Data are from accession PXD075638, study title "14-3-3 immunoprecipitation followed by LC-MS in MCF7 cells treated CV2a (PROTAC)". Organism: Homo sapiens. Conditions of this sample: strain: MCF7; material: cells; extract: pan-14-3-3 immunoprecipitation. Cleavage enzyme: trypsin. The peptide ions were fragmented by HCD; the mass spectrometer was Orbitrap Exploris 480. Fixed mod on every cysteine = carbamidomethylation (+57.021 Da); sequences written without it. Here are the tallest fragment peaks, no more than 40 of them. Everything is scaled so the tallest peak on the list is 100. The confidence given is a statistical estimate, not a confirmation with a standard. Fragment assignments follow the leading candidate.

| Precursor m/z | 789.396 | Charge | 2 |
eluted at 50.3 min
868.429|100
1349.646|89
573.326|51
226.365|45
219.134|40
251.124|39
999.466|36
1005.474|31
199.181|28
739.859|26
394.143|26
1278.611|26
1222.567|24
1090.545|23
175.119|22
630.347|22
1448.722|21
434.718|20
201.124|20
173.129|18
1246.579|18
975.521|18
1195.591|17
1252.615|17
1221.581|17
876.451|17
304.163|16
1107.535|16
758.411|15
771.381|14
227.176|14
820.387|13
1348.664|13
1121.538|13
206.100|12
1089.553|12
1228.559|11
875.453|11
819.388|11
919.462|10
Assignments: y2 +SL at 219.13 | y6 at 573.33 | y8 +SC at 820.39 | b6 at 630.35 | b7 +Q at 758.41 | b9 +SC at 1005.47 | b12 +PGS at 1246.58 | y2-H2O at 201.12 | b12-H2O at 1228.56
Leading candidate: SKDSLVQSCPGSLSL
Estimated confidence: probable
Formula: C65H112N18O25S; Monoisotopic mass: 1576.7767 Da; From protein: Serine/arginine repetitive matrix protein 2 (SRRM2, Q9UQ35); Position in protein: 1021-1035; Measured neutral mass: 1576.777 Da; Specificity: one end was not made by the enzyme; Order not fixed by the main ion series: S1-V6, S8-C9, P10-S12, S14-L15